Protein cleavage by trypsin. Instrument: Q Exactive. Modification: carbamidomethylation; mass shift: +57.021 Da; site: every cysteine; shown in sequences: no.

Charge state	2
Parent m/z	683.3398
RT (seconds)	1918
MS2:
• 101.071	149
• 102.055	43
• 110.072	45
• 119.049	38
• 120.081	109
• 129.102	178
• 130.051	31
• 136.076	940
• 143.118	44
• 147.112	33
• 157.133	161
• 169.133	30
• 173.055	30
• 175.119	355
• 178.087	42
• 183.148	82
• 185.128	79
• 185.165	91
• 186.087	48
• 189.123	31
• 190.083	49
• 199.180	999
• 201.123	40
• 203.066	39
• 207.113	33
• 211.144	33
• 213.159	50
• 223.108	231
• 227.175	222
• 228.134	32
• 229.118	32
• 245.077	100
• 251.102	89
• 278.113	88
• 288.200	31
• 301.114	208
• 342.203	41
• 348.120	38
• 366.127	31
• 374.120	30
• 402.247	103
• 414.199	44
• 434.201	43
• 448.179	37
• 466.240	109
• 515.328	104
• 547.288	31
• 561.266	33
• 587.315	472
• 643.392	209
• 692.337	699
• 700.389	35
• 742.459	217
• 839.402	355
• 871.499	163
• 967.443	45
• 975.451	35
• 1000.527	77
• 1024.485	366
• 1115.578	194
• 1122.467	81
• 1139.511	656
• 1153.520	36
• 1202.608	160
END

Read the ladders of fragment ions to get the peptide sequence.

The uncharged mass of the precursor at m/z 683.3398 (2+) is 1364.665 Da.

Beginning at water plus a proton (19.018), read the y ions from the C-terminus:
y1 175.119: +156.101 = R
y2 288.200: +113.081 = L/I
y3 402.247: +114.047 = N
y4 515.328: +113.081 = L/I
y5 643.392: +128.064 = Q
y6 742.459: +99.067 = V
y7 871.499: +129.040 = E
y8 1000.527: +129.028 = E
MH+ minus the last y ion: 365.15 = residues not identified by this step

From a start of one proton (1.007), the b ions read from the N-terminal end:
b2 251.102: +250.095 = tentatively S + Y, order unknown
b3 366.127: +115.025 = D

Result: (250.095 Da)DEEVQLNLR, incomplete where a mass is shown. L = Leu or Ile.

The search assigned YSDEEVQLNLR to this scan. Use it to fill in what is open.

YS accounts for the 250.095 gap (calc. 250.095).
Peptide mass: 1364.657 Da (calculated).

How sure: 0.90
Ions assigned: 175.12: y1, 288.20: y2, 402.25: y3, 515.33: y4, 643.39: y5, 742.46: y6, 871.50: y7, 1000.53: y8, 1115.58: y9, 1202.61: y10, 251.10: b2, 366.13: b3, 348.12: b3-H2O, 223.11: a2, 374.12: internal DEE, 101.07: immonium Q, 102.06: immonium E, 136.08: immonium Y